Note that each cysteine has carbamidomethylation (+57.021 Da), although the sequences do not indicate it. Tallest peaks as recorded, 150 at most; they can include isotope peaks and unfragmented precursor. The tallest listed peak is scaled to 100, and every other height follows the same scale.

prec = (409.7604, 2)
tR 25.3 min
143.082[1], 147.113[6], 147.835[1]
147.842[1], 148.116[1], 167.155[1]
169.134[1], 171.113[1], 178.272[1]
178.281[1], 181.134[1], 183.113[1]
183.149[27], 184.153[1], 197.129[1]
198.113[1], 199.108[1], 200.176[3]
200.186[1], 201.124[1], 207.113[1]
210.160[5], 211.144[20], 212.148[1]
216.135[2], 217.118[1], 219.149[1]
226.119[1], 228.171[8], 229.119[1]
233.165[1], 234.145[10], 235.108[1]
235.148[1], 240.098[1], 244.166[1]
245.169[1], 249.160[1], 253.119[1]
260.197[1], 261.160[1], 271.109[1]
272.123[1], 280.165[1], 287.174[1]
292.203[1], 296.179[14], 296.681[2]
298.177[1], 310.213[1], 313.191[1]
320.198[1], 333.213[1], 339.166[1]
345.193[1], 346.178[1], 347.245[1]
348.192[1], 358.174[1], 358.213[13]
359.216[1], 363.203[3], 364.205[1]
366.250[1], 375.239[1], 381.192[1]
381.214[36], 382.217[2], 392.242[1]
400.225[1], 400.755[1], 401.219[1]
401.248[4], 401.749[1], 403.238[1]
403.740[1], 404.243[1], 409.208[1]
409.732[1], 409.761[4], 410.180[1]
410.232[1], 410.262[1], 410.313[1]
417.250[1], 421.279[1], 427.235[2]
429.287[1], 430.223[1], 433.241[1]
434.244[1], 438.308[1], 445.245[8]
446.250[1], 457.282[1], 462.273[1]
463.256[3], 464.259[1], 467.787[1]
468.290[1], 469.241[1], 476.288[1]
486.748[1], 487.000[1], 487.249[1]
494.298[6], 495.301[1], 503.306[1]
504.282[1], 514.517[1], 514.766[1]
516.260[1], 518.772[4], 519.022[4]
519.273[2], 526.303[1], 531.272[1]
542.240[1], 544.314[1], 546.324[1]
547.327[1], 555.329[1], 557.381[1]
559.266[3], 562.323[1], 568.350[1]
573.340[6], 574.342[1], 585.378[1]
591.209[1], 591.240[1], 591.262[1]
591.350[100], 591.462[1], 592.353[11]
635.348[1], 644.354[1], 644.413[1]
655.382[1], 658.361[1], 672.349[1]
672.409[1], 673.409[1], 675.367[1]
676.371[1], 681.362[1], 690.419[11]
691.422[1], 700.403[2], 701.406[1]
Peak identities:
  147.113 y1 +K
  234.145 y2 +S
  381.214 y3 +F
  494.298 y4 +I
  591.350 y5 +P
  296.179 y5++
  690.419 y6 +V
  228.171 b2 +KV
  438.308 b4 +PI
  585.378 b5 +F
  672.409 b6 +S
  216.135 y2-H2O
  217.118 y2-NH3
  363.203 y3-H2O
  476.288 y4-H2O
  573.340 y5-H2O
  287.174 y5-H2O++
  210.160 b2-H2O
  211.144 b2-NH3
  421.279 b4-NH3
  568.350 b5-NH3
  655.382 b6-NH3
  200.176 a2
  410.313 a4
  557.381 a5
  644.413 a6
  400.755 precursor-H2O++
  401.248 precursor-NH3++
  409.761 precursor++
  169.134 internal VP-CO
  197.129 internal VP
  207.113 internal FS-CO
  233.165 internal IF-CO
  235.108 internal FS
  261.160 internal IF
  310.213 internal VPI
  348.192 internal IFS
  358.213 internal PIF
  445.245 internal PIFS
  457.282 internal VPIF
  148.116 y1 M+1
  212.148 b2-NH3 M+1
  235.148 y2 M+1
  296.681 y5++ M+1
  359.216 internal PIF M+1
  364.205 y3-H2O M+1
  382.217 y3 M+1
  401.749 precursor-NH3++ M+1
  410.262 precursor++ M+1
  446.250 internal PIFS M+1
  495.301 y4 M+1
  574.342 y5-H2O M+1
  592.353 y5 M+1
  673.409 b6 M+1
  691.422 y6 M+1
Best candidate: KVPIFSK (prob. 99%)
Intensity explained: 77%
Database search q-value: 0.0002
Stretches of unproven order: none

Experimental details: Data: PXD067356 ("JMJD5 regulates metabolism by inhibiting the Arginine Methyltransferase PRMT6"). Organisms in this study: Homo sapiens and Mus musculus. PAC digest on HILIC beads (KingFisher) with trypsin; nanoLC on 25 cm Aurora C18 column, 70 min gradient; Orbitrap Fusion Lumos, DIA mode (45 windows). Sample details: genotype: JMJD5 wild type. enzyme=trypsin. Measured on Orbitrap Fusion Lumos (HCD).